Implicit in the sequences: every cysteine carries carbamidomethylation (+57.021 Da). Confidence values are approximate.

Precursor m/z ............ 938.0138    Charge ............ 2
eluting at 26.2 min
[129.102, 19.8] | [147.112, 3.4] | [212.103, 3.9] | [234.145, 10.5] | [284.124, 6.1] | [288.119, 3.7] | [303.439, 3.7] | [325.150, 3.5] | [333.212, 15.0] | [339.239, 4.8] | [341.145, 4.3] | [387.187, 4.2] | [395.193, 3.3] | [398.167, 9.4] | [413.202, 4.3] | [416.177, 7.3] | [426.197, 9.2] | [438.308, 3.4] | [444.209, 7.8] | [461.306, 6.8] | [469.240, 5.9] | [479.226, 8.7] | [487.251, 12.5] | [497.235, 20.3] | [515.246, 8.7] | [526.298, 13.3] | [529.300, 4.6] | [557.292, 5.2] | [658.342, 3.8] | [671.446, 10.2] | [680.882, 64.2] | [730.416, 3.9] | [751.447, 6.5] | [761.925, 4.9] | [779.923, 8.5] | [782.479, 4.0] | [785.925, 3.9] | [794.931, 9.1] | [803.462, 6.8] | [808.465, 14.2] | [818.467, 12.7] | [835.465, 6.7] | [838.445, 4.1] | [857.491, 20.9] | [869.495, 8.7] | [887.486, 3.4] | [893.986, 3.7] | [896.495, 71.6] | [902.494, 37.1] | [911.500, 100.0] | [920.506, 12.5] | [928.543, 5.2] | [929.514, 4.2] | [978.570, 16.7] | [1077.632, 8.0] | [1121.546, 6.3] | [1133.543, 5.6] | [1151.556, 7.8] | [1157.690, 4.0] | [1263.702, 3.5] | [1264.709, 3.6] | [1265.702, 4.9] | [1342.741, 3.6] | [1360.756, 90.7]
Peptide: GATEGVPGEVGLGPKPGAGPK (probable, 90%)
Mods: none
Theoretical neutral mass: 1873.9898 Da
Intensity explained: 42%
Bonds covered: 9 of 20
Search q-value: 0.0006
Precursor neutral mass: 1874.013 Da
Order taken from the database: G1-G5, G8-E9, G11-L12, P14-K15, P16-P20
Ions assigned:
mz,ion
129.102,y1-H2O
147.112,y1
212.103,b3-H2O
284.124,internal-PGE
288.119,internal-TEG
341.145,b4-H2O
387.187,internal-TEGV
398.167,b5-H2O
416.177,b5
487.251,a6
497.235,b6-H2O
515.246,b6
526.298,y6
680.882,y15 2+
730.416,y16 2+
751.447,y8
808.465,y9
978.570,y11
1077.632,y12
1263.702,y14
1264.709,y14 isotope
1265.702,y14 2nd isotope
1342.741,y15-H2O
1360.756,y15

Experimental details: Protein digestion was performed with trypsin. Instrument for these spectra: Q Exactive HF-X.